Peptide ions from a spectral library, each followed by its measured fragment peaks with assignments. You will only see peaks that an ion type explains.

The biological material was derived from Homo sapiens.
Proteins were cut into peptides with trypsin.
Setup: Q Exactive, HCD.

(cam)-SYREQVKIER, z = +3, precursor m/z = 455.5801
[117.065,26] "a1"
[136.076,67] "Y immonium"
[175.119,77] "y1"
[264.659,9] "y4-NH3++"
[273.174,17] "y4++"
[280.128,19] "a2"
[304.161,25] "y2"
[361.165,20] "b5++"
[417.245,100] "y3"
[520.796,24] "y8-NH3++"
[529.310,16] "y8++"
[545.342,66] "y4"
[602.325,16] "y9-NH3++"
[610.843,49] "y9++"
[644.405,16] "y5"
[721.328,31] "b5"
[792.398,22] "a6"
[820.398,21] "b6"
Confidence: highly likely, 85%

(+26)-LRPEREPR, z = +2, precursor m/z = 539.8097
[112.086,4] "R-NH3 immonium"
[157.108,10] "y1-H2O"
[175.119,28] "y1"
[272.172,71] "y2"
[296.208,7] "b2"
[470.259,9] "y7++"
[522.305,11] "b4"
[531.300,100] "prec-NH3++"
[557.318,5] "y4"
[678.406,16] "b5"
[766.386,7] "y6-NH3"
[783.412,21] "y6"
[790.425,7] "b6-NH3"
[807.446,8] "b6"
Confidence: highly likely, 85%